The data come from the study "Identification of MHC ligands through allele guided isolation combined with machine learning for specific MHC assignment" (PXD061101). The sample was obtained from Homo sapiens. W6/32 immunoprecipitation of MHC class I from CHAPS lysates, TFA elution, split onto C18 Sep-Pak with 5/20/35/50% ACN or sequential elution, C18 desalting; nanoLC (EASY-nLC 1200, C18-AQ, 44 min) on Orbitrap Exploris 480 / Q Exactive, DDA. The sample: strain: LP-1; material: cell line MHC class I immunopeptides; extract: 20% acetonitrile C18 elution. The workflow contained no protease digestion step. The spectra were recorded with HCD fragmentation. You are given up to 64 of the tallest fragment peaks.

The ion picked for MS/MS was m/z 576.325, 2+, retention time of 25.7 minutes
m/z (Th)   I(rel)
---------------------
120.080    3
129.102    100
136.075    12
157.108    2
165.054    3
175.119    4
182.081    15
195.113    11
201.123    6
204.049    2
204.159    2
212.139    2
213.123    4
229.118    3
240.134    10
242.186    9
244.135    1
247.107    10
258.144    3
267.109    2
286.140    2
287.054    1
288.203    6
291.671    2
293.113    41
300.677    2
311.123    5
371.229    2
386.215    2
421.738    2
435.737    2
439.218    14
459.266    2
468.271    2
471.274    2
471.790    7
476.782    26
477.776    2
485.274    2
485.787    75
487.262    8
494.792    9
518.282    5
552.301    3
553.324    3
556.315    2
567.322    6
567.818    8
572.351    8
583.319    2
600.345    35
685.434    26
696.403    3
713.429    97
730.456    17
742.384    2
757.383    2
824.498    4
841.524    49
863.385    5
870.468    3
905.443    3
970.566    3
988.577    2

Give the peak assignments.
182.081: y1 +Y; 311.123: y2 +E; 439.218: y3 +K; 552.301: y4 +L; 386.215: b3 +RTQ; 487.262: b4 +T; 244.135: b4^2; 600.345: b5 +L; 300.677: b5^2; 713.429: b6 +L; 841.524: b7 +K; 970.566: b8 +E; 485.787: b8^2; 293.113: y2-H2O; 583.319: b5-NH3; 291.671: b5-H2O^2; 696.403: b6-NH3; 824.498: b7-NH3; 476.782: b8-H2O^2; 459.266: a4; 572.351: a5; 685.434: a6; 567.322: precursor-H2O^2; 240.134: internal KE-H2O; 242.186: internal LK; 258.144: internal KE; 371.229: internal LKE; 136.075: immonium Y; 567.818: precursor-H2O^2+i

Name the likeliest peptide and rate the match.
RTQTLLKEY
Probability: 99%

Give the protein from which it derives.
Nucleolar protein 14 (NOP14, P78316), residues 66 to 74.

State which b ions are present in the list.
b3, b4, b5, b6, b7 and b8.